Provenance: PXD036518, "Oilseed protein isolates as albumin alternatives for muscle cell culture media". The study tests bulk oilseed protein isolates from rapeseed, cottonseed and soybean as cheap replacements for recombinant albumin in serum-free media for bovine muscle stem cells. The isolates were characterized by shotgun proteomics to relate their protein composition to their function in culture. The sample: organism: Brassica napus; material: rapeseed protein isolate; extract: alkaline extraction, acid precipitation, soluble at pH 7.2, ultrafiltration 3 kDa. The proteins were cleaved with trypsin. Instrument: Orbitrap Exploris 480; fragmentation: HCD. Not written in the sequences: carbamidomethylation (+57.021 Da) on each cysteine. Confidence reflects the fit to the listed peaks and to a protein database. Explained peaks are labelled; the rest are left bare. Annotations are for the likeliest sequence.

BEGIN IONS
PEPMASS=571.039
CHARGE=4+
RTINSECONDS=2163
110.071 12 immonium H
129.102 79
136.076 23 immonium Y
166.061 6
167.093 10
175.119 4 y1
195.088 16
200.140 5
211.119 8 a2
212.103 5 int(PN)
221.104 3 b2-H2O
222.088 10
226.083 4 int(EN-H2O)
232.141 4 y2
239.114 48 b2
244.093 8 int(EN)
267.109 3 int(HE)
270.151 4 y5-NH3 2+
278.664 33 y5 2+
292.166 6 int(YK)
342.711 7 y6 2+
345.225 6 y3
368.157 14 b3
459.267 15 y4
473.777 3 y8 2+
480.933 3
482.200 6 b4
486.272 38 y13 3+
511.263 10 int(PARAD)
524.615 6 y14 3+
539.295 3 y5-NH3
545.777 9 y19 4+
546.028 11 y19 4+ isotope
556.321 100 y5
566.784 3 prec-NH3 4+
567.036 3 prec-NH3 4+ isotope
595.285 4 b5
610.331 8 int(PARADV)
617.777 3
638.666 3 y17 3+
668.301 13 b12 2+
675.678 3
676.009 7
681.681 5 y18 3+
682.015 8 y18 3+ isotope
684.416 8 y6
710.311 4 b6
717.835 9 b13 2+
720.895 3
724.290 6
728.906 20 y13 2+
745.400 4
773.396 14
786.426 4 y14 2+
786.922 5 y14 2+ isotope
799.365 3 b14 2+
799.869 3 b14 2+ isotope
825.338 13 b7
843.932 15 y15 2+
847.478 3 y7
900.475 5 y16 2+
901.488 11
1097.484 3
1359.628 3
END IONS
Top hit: THENIDDPARADVYKPNLGR, high, 99%
Modifications: none | Elemental formula: C97H153N31O33 | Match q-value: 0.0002 | Measured neutral mass: 2280.127 Da